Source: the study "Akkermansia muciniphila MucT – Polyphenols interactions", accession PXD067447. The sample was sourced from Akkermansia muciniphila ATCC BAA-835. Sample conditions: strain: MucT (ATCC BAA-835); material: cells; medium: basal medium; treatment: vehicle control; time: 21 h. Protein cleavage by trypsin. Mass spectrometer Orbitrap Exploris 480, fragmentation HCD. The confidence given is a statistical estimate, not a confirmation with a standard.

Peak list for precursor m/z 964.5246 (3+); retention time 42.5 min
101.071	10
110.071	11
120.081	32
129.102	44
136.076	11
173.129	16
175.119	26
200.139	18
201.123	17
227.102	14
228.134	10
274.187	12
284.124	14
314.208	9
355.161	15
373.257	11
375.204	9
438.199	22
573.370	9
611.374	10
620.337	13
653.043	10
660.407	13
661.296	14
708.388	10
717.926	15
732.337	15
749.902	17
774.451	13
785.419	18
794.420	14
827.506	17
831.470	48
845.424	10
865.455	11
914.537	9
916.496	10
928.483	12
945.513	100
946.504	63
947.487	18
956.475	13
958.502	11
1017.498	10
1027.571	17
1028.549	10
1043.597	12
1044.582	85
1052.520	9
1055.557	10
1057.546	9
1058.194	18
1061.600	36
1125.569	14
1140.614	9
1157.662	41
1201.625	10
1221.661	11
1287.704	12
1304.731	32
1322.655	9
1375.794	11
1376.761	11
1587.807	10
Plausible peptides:
#1 SLLQKSGISFPEGATAFLVNGNSSLVVR | 99%
Elemental formula: C129H211N35O40
Theoretical neutral mass: 2890.5553 Da
Mass error: -1.1 ppm
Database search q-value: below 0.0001
Protein match: Type II and III secretion system protein (Amuc_1098, B2UR39)
Location: 470-497
Order not fixed by the main ion series: S1-L2, Q4-I8, P11-E12, G13-A14, S24-L25
Fragment assignments:
101.071	10 imm. Q
110.071	11 unknown
120.081	32 imm. F
129.102	44 unknown
136.076	11 unknown
173.129	16 a2
175.119	26 y1
200.139	18 unknown
201.123	17 b2
227.102	14 int PE
228.134	10 unknown
274.187	12 y2
284.124	14 int PEG
314.208	9 b3
355.161	15 int PEGA
373.257	11 y3
375.204	9 unknown
438.199	22 unknown
573.370	9 y5
611.374	10 unknown
620.337	13 unknown
653.043	10 unknown
660.407	13 y6
661.296	14 unknown
708.388	10 b14²⁺
717.926	15 unknown
732.337	15 unknown
749.902	17 b15-H2O²⁺
774.451	13 y7
785.419	18 b16-H2O²⁺
794.420	14 b16²⁺
827.506	17 b8
831.470	48 y8
845.424	10 unknown
865.455	11 unknown
914.537	9 b9
916.496	10 unknown
928.483	12 y9-NH3
945.513	100 y9
946.504	63 unknown
947.487	18 unknown
956.475	13 unknown
958.502	11 unknown
1017.498	10 unknown
1027.571	17 y10-NH3
1028.549	10 unknown
1043.597	12 b10-H2O
1044.582	85 y10
1052.520	9 unknown
1055.557	10 unknown
1057.546	9 unknown
1058.194	18 unknown
1061.600	36 b10
1125.569	14 unknown
1140.614	9 unknown
1157.662	41 y11
1201.625	10 unknown
1221.661	11 unknown
1287.704	12 b12
1304.731	32 y12
1322.655	9 unknown
1375.794	11 y13
1376.761	11 unknown
1587.807	10 b16